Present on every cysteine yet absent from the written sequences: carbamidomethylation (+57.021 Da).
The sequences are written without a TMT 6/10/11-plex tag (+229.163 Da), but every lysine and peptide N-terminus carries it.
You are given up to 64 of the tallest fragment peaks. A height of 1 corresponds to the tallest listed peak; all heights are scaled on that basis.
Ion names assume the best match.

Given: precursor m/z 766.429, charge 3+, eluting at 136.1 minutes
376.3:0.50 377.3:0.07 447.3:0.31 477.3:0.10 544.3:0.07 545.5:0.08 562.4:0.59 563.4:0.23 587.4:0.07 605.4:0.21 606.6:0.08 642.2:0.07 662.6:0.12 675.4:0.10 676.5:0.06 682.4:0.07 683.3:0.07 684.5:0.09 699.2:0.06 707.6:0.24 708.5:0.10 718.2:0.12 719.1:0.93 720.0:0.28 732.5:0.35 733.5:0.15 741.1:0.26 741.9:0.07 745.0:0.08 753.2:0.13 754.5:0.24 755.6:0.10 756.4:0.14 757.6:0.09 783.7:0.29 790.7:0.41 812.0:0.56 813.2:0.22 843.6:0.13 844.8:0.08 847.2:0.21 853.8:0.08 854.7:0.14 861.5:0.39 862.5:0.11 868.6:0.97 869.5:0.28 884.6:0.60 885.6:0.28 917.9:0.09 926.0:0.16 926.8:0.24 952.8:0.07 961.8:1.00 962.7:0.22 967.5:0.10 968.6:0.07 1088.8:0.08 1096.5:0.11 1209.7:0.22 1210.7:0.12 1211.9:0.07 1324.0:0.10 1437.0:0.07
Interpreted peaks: y1 376.3, y1 iso1 377.3, y2 447.3, y3-H2O 544.3, y3 562.4, y3 iso1 563.4, b10++ 605.4, b11++ 662.6, y4 675.4, y11++ 707.6, b12++ 719.1, y5 732.5, y5 iso1 733.5, b5 756.4, b13++ 783.7, b14++ 812.0, y6 861.5, y6 iso1 862.5, b15++ 868.6, b7 884.6, b16++ 926.0, b17-H2O++ 952.8, b17++ 961.8, y8 1088.8, b9 1096.5, b10 1209.7, b10 iso1 1210.7, b12 1437.0
Peptide: VQAN[Deamidated]LGAPDINIEGLDAK, likely, 75%; else VQ[Deamidated]ANLGAPDINIEGLDAK, long shot, 20%
Protein match: Neuroblast differentiation-associated protein AHNAK (AHNAK, Q09666)

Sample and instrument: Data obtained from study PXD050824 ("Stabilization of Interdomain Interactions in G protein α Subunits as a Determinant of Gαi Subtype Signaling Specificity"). The sample analysed here came from Homo sapiens. Proteolysis was carried out with trypsin. Instrument: Orbitrap Fusion (fragmentation by CID). Fragment m/z values are accurate only to about 0.5.